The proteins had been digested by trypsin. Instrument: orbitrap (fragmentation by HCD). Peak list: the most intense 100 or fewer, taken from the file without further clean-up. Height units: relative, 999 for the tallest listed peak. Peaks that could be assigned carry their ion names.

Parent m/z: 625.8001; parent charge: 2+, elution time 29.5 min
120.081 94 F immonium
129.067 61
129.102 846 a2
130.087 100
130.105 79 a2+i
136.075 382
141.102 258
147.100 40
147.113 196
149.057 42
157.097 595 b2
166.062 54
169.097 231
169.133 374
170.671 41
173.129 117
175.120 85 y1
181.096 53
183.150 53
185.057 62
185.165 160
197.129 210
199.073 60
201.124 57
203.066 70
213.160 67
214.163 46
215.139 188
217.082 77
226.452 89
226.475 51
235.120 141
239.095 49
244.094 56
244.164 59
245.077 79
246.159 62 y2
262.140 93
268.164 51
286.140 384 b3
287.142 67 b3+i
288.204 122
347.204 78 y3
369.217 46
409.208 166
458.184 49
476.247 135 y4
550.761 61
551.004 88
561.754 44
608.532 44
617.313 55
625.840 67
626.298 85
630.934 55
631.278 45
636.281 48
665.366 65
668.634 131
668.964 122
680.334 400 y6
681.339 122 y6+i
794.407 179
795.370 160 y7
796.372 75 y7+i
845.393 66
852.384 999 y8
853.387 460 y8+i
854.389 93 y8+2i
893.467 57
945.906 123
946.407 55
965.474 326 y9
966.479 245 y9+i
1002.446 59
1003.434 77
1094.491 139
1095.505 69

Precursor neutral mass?
(m/z − 1.00728) × 2 = 1249.586 Da.

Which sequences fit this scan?
GVEIGDGFETAR
Chance of being right: 0.90

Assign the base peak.
The m/z 852.384 peak is y8, meaning the last 8 residues (GDGFETAR), charge 1+.

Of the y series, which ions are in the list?
y1, y2, y3, y4, y6, y7, y8 and y9.

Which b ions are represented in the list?
b2 and b3.